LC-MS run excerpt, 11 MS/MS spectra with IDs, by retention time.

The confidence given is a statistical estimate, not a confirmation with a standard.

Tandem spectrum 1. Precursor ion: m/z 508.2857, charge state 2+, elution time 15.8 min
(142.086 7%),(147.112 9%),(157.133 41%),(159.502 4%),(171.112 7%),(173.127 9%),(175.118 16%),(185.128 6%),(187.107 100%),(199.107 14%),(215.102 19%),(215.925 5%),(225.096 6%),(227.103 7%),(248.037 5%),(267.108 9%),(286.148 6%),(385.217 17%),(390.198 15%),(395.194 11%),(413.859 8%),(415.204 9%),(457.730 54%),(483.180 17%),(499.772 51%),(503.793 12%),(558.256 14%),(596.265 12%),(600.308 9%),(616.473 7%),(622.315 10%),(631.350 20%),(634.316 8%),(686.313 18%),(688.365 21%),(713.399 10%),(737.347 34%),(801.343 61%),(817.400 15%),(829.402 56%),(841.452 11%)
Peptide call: RLDSQIQR
ID confidence: 85%
Intensity explained: 18% | Neutral mass: 1014.557 Da | Stretches of unproven order: R1-D3, S4-Q5
Peak annotations: [(175.118, "y1 +R"), (631.350, "y5"), (385.217, "b3 +RLD"), (600.308, "b5 +SQ"), (713.399, "b6 +I"), (841.452, "b7 +Q"), (286.148, "y2-NH3"), (499.772, "p-NH3^2+")]

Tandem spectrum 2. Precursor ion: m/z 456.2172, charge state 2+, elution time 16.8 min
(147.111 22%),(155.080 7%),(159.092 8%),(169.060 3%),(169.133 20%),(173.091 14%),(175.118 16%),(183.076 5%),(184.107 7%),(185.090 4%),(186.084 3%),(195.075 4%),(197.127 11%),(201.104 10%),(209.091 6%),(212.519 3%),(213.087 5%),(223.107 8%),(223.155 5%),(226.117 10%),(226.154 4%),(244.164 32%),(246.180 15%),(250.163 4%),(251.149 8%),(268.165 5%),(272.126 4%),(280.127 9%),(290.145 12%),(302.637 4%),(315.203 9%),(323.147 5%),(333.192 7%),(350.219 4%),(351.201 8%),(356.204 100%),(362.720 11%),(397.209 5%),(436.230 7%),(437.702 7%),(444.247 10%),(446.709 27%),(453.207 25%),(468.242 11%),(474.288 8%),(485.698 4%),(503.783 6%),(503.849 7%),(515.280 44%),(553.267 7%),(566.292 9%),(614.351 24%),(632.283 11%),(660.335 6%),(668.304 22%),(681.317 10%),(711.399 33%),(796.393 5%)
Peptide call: DKDGYWK
ID confidence: 90%
Intensity explained: 12% | Neutral mass: 910.420 Da | Stretches of unproven order: G4-Y5
Peak annotations: [(147.111, "y1 +K"), (333.192, "y2 +W"), (553.267, "y4 +GY"), (668.304, "y5 +D"), (796.393, "y6 +K"), (226.117, "b2-H2O"), (159.092, "W immonium")]

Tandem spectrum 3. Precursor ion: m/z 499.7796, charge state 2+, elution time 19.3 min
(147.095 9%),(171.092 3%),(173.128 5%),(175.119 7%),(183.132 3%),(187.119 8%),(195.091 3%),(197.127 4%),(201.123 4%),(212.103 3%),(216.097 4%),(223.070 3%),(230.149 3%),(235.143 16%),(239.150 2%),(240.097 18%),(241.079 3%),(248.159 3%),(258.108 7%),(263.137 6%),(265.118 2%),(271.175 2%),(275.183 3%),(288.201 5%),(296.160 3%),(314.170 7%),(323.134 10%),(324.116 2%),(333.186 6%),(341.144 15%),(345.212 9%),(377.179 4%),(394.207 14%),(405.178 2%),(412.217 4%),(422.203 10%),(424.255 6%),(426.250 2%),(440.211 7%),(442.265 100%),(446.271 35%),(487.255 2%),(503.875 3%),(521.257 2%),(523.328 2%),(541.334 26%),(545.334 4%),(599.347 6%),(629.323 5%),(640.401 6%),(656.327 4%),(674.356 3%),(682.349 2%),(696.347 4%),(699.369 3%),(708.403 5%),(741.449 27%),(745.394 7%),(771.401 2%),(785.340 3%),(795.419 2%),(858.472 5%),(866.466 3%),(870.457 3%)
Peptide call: EQTVVPPTK
ID confidence: 99%
Intensity explained: 51% | Neutral mass: 997.545 Da | Stretches of unproven order: E1-Q2, T8-K9
Peak annotations: [(248.159, "y2 +TK"), (345.212, "y3 +P"), (442.265, "y4 +P"), (541.334, "y5 +V"), (640.401, "y6 +V"), (741.449, "y7 +T"), (258.108, "b2 +EQ"), (230.149, "y2-H2O"), (424.255, "y4-H2O"), (523.328, "y5-H2O"), (426.250, "y8-H2O^2+"), (240.097, "b2-H2O"), (241.079, "b2-NH3"), (341.144, "b3-H2O"), (440.211, "b4-H2O"), (173.128, "internal-TV-CO"), (197.127, "internal-VP"), (201.123, "internal-TV"), (296.160, "internal-PPT")]

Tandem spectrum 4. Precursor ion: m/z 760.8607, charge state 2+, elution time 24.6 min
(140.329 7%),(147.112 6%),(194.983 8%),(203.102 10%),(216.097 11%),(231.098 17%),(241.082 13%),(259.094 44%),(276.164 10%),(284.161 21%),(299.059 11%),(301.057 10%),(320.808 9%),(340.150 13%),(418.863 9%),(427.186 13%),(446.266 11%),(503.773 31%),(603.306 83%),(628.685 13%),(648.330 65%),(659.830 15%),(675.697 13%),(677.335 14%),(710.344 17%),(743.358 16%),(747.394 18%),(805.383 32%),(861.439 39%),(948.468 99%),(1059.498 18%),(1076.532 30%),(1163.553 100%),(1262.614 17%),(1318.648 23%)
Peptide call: EEVSQSNVSDGLTR
ID confidence: 99%
Intensity explained: 60% | Neutral mass: 1519.707 Da | Stretches of unproven order: S9-D10, G11-L12, T13-R14
Peak annotations: [(276.164, "y2 +TR"), (446.266, "y4 +GL"), (648.330, "y6 +SD"), (747.394, "y7 +V"), (861.439, "y8 +N"), (948.468, "y9 +S"), (1076.532, "y10 +Q"), (1163.553, "y11 +S"), (1262.614, "y12 +V"), (259.094, "b2 +EE"), (1059.498, "y10-NH3"), (241.082, "b2-H2O"), (340.150, "b3-H2O"), (427.186, "b4-H2O"), (231.098, "a2"), (216.097, "internal-SQ")]

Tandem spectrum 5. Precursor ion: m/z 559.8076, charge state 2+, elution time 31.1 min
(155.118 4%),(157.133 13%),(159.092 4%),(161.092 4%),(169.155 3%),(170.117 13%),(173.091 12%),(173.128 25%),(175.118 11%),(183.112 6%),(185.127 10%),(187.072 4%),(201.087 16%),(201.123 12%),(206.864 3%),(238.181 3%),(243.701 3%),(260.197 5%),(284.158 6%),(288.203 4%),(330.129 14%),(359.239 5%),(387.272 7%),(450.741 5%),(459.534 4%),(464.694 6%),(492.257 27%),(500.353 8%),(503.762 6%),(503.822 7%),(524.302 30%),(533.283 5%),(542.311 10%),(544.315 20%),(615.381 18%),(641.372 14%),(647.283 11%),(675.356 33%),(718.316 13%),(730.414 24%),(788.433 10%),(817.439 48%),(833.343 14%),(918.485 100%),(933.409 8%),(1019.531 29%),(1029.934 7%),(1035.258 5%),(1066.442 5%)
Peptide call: VTTSDDLVIR
ID confidence: 99%
Intensity explained: 46% | Neutral mass: 1117.601 Da | Stretches of unproven order: none
Peak annotations: [(175.118, "y1 +R"), (288.203, "y2 +I"), (387.272, "y3 +V"), (500.353, "y4 +L"), (615.381, "y5 +D"), (730.414, "y6 +D"), (817.439, "y7 +S"), (918.485, "y8 +T"), (1019.531, "y9 +T"), (201.123, "b2 +VT"), (450.741, "y8-H2O^2+"), (183.112, "b2-H2O"), (284.158, "b3-H2O"), (173.128, "a2")]

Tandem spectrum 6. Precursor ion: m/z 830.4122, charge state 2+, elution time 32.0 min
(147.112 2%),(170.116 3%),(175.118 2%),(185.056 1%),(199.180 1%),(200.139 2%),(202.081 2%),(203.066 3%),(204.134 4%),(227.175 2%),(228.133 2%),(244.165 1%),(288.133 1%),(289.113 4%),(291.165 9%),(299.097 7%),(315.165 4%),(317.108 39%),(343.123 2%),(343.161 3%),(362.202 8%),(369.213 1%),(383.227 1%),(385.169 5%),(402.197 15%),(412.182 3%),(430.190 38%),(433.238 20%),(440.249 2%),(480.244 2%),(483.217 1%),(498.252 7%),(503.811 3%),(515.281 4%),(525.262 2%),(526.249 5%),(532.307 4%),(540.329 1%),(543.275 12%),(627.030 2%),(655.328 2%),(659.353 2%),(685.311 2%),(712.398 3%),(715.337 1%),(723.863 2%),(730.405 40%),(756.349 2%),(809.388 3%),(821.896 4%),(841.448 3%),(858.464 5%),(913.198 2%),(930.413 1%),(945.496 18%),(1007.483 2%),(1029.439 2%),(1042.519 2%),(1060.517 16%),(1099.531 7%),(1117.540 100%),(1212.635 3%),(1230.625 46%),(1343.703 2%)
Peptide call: DSNLLGDSQPTVAASGK
ID confidence: 99%
Intensity explained: 88% | Neutral mass: 1658.810 Da | Stretches of unproven order: D1-S2, P10-T11
Peak annotations: [(147.112, "y1 +K"), (204.134, "y2 +G"), (291.165, "y3 +S"), (362.202, "y4 +A"), (433.238, "y5 +A"), (532.307, "y6 +V"), (730.405, "y8 +PT"), (858.464, "y9 +Q"), (945.496, "y10 +S"), (1060.517, "y11 +D"), (1117.540, "y12 +G"), (1230.625, "y13 +L"), (1343.703, "y14 +L"), (203.066, "b2 +DS"), (317.108, "b3 +N"), (430.190, "b4 +L"), (543.275, "b5 +L"), (930.413, "b9"), (515.281, "y6-NH3"), (712.398, "y8-H2O"), (1042.519, "y11-H2O"), (1099.531, "y12-H2O"), (185.056, "b2-H2O"), (299.097, "b3-H2O"), (412.182, "b4-H2O"), (525.262, "b5-H2O"), (526.249, "b5-NH3"), (289.113, "a3"), (402.197, "a4"), (821.896, "p-NH3^2+"), (199.180, "internal-LL-CO"), (200.139, "internal-NL-CO"), (202.081, "internal-SN"), (227.175, "internal-LL"), (228.133, "internal-NL"), (315.165, "internal-SNL"), (369.213, "internal-PTVA"), (440.249, "internal-PTVAA")]

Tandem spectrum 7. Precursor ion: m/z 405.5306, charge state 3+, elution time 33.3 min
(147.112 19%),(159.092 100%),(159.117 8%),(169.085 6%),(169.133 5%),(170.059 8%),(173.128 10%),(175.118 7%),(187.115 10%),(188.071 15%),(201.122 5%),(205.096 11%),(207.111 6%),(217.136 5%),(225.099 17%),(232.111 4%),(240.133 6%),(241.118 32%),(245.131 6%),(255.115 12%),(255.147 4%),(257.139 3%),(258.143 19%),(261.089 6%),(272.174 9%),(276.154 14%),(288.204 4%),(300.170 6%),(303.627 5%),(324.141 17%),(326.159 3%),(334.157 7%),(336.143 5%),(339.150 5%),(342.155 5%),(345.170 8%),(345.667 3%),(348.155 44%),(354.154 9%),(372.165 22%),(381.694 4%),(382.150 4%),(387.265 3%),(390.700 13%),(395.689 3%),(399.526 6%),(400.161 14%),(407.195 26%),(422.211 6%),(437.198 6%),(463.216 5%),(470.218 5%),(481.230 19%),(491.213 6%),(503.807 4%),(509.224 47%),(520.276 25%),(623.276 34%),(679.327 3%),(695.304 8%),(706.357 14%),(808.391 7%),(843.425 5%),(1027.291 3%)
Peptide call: HSFHWLMEK
ID confidence: 99%
Intensity explained: 63% | Neutral mass: 1213.570 Da | Stretches of unproven order: H1-S2
Peak annotations: [(147.112, "y1 +K"), (276.154, "y2 +E"), (407.195, "y3 +M"), (520.276, "y4 +L"), (706.357, "y5 +W"), (422.211, "y6^2+ +H"), (225.099, "b2 +HS"), (372.165, "b3 +F"), (509.224, "b4 +H"), (255.115, "b4^2+"), (695.304, "b5 +W"), (348.155, "b5^2+"), (808.391, "b6 +L"), (470.218, "b7^2+ +M"), (258.143, "y2-H2O"), (345.170, "y5-NH3^2+"), (354.154, "b3-H2O"), (491.213, "b4-H2O"), (339.150, "b5-H2O^2+"), (395.689, "b6-H2O^2+"), (481.230, "a4"), (399.526, "p-H2O^3+"), (217.136, "internal-LM-CO"), (245.131, "internal-LM"), (261.089, "internal-ME"), (272.174, "internal-WL-CO"), (300.170, "internal-WL"), (159.092, "W immonium")]

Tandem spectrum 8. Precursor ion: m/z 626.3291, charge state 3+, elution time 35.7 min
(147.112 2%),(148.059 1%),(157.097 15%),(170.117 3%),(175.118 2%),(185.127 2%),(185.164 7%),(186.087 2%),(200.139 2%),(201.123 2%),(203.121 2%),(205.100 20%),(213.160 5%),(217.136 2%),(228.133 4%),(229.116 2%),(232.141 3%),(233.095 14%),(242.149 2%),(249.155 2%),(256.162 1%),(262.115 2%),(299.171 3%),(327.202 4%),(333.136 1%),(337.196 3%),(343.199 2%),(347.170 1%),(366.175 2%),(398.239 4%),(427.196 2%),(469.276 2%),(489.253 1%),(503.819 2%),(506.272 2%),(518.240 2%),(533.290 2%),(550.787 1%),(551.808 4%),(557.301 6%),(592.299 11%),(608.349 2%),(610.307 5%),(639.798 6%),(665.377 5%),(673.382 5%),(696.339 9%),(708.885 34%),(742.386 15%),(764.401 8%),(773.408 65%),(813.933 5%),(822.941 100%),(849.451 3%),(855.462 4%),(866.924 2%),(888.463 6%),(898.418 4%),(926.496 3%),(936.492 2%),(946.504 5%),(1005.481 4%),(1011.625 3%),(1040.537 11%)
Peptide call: TMVESNLRPNLAVYNR
ID confidence: 99%
Intensity explained: 64% | Neutral mass: 1875.965 Da | Stretches of unproven order: N10-N15
Peak annotations: [(175.118, "y1 +R"), (849.451, "y7"), (946.504, "y8 +P"), (551.808, "y9^2+ +R"), (608.349, "y10^2+ +L"), (665.377, "y11^2+ +N"), (708.885, "y12^2+ +S"), (773.408, "y13^2+ +E"), (822.941, "y14^2+ +V"), (888.463, "y15^2+ +M"), (233.095, "b2 +TM"), (764.401, "y13-H2O^2+"), (813.933, "y14-H2O^2+"), (205.100, "a2"), (185.127, "internal-LA"), (200.139, "internal-NL-CO"), (201.123, "internal-VE-CO"), (228.133, "internal-NL"), (229.116, "internal-VE"), (299.171, "internal-NLA"), (398.239, "internal-NLAV")]

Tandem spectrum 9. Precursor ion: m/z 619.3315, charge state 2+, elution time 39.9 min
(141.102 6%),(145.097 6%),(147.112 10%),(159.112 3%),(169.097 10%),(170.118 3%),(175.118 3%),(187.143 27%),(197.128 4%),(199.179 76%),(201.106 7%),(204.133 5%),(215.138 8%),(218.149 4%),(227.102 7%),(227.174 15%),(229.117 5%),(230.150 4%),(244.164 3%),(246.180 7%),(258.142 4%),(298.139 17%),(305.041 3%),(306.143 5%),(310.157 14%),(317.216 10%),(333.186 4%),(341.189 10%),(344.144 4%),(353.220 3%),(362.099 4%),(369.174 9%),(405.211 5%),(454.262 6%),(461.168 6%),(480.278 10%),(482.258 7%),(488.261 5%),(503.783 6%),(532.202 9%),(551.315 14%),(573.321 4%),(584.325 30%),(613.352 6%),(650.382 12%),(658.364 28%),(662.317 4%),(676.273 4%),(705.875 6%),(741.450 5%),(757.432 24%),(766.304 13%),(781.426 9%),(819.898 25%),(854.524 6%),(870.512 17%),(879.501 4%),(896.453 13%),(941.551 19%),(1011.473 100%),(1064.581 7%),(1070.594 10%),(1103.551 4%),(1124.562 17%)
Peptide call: LIDDMVAYAVK
ID confidence: 90%
Intensity explained: 43% | Neutral mass: 1236.648 Da | Stretches of unproven order: none
Peak annotations: [(147.112, "y1 +K"), (246.180, "y2 +V"), (317.216, "y3 +A"), (480.278, "y4 +Y"), (551.315, "y5 +A"), (650.382, "y6 +V"), (781.426, "y7 +M"), (896.453, "y8 +D"), (1011.473, "y9 +D"), (1124.562, "y10 +I"), (227.174, "b2 +LI"), (199.179, "a2"), (306.143, "internal-AYA"), (344.144, "internal-IDD"), (362.099, "internal-DDM"), (405.211, "internal-VAYA"), (461.168, "internal-DDMV")]
Probable co-eluting peptide: APEALVGLFHGK, charge 2, m/z 619.85; its peaks: b2 169.097, y2 204.133, b3 298.139, y3 341.189, b4 369.174, b5 482.258, y4 488.261, y6 658.364, y7 757.432, y8 870.512, y9 941.551, y10 1070.594

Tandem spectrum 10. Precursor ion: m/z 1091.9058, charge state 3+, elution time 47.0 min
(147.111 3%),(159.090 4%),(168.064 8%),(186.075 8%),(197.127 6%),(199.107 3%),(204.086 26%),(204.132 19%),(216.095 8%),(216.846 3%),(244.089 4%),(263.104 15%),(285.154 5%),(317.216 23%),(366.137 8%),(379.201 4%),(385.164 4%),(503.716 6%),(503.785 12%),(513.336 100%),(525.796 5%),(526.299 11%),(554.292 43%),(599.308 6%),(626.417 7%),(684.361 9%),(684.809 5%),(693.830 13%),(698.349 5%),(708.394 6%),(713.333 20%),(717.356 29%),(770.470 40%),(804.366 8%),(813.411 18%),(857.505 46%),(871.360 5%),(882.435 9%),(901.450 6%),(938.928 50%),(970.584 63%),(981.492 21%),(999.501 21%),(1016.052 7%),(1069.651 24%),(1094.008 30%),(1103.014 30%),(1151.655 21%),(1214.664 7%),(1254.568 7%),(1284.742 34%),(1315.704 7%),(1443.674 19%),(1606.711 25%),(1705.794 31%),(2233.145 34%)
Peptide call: VPWSTLESVGDQSGYVNGINTVLSGSIPVLGK
ID confidence: 95%
Intensity explained: 54% | Neutral mass: 3272.696 Da | Stretches of unproven order: V1-P2, W3-L6, S8-V9, G10-G14, N17-I19, N20-T21, G25-S26, P28-V29
Peak annotations: [(147.111, "y1 +K"), (204.132, "y2 +G"), (317.216, "y3 +L"), (513.336, "y5 +PV"), (626.417, "y6 +I"), (770.470, "y8 +GS"), (857.505, "y9 +S"), (970.584, "y10 +L"), (1069.651, "y11 +V"), (1284.742, "y13 +NT"), (197.127, "b2 +VP"), (684.361, "b6"), (813.411, "b7 +E"), (999.501, "b9 +SV"), (1443.674, "b14"), (1606.711, "b15 +Y"), (1705.794, "b16 +V"), (882.435, "b8-H2O"), (981.492, "b9-H2O"), (216.095, "internal-QS"), (244.089, "internal-DQ"), (285.154, "internal-NGI"), (159.090, "W immonium")]

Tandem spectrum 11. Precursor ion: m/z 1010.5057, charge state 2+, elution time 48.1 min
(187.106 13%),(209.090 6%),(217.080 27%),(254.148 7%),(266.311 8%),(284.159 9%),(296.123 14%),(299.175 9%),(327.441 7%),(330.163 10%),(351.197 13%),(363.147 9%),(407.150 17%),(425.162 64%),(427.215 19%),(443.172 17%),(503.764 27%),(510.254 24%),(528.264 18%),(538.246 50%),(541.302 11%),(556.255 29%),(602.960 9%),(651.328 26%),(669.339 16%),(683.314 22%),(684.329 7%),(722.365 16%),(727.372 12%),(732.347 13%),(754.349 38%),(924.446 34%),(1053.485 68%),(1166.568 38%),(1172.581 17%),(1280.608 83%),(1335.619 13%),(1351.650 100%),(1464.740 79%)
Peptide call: EPSEIIANIEAVANSMGFK
ID confidence: 99%
Intensity explained: 77% | Neutral mass: 2018.997 Da | Stretches of unproven order: E1-E4, A11-V12, N14-M16, G17-K19
Peak annotations: [(351.197, "y3 +GFK"), (683.314, "y6 +NSM"), (754.349, "y7 +A"), (924.446, "y9 +AV"), (1053.485, "y10 +E"), (1166.568, "y11 +I"), (1280.608, "y12 +N"), (1351.650, "y13 +A"), (1464.740, "y14 +I"), (443.172, "b4"), (556.255, "b5 +I"), (669.339, "b6 +I"), (209.090, "b2-H2O"), (296.123, "b3-H2O"), (425.162, "b4-H2O"), (538.246, "b5-H2O"), (651.328, "b6-H2O"), (722.365, "b7-H2O"), (217.080, "internal-SE"), (330.163, "internal-SEI"), (427.215, "internal-PSEI")]

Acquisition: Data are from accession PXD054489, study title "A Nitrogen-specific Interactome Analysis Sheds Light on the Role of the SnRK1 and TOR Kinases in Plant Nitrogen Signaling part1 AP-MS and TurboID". In terms of species, the sample is from Arabidopsis thaliana. Experimental condition: strain: PSB-D cell culture; material: cell suspension culture cells. The digesting enzyme was trypsin. The experiment used Q Exactive as its mass spectrometer.